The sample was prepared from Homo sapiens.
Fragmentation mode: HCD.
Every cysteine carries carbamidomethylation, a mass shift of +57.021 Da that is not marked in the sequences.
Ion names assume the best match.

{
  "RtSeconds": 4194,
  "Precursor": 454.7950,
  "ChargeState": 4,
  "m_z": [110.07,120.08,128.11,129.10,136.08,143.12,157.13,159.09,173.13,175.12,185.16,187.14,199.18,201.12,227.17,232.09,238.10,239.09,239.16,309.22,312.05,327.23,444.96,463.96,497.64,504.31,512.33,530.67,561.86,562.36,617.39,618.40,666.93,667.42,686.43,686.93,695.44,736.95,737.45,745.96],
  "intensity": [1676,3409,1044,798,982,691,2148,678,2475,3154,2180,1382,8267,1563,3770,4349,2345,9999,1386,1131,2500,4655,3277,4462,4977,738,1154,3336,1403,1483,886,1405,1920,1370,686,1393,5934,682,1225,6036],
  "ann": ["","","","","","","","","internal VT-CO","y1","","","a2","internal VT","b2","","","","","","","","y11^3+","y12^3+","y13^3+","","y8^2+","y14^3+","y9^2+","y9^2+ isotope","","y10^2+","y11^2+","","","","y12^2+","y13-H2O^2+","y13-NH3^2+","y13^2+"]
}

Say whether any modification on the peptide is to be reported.
None to report.

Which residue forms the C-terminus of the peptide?
Arginine [R].

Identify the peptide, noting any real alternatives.
LLVTGPLVLNRVPLRR - high